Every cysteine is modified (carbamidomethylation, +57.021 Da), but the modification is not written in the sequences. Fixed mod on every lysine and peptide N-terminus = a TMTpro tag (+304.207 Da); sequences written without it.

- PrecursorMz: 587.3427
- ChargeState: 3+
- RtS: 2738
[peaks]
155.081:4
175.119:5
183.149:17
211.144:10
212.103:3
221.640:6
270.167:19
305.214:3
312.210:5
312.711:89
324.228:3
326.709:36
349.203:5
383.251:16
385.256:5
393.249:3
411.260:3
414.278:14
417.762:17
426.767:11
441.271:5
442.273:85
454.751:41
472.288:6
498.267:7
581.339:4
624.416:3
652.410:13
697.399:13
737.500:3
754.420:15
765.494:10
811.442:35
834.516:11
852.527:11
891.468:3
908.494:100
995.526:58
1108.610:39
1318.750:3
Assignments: 908.494 -> y9 | 442.273 -> b1 | 995.526 -> y10 | 454.751 -> y9 2+ | 1108.610 -> y11 | 326.709 -> b3 2+ | 811.442 -> y8 | 270.167 -> b2 2+ | 417.762 -> b5-H2O 2+ | 183.149 -> internal PL-CO | 383.251 -> b4 2+ | 754.420 -> y7 | 414.278 -> a1 | 652.410 -> b3 | 697.399 -> y6 | 426.767 -> b5 2+ | 834.516 -> b5-H2O | 852.527 -> b5 | 765.494 -> b4 | 211.144 -> internal PL | 498.267 -> y10 2+ | 472.288 -> y4 | 221.640 -> b1 2+ | 385.256 -> y3 | 349.203 -> y6 2+ | 175.119 -> y1 | 155.081 -> internal PG | 581.339 -> p-H2O 3+ | 411.260 -> internal PLLS | 1318.750 -> y13 | 891.468 -> y9-NH3 | 212.103 -> internal PGG | 624.416 -> a3 | 737.500 -> a4 | 305.214 -> tag ion | 324.228 -> internal PLL
Sequence: HPLLSPGGPQSPLR
Chance of being right: 99%
Mods: only the fixed ones
Molecular formula: C73[13C]7H131N21[15N]2O21
Calculated mass: 1759.0065 Da
Mass error: -0.2 ppm
Explained intensity: 86%
Bonds covered: 11 of 13
Stretches of unproven order: P9-Q10, P12-L13

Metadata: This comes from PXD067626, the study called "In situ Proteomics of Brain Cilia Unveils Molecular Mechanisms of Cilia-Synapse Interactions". The biological source of the sample is Mus musculus. Sample details: extract: streptavidin-enriched biotinylated proteins; fraction: fraction 11. The proteins underwent trypsin digestion. Peptides were fragmented with HCD.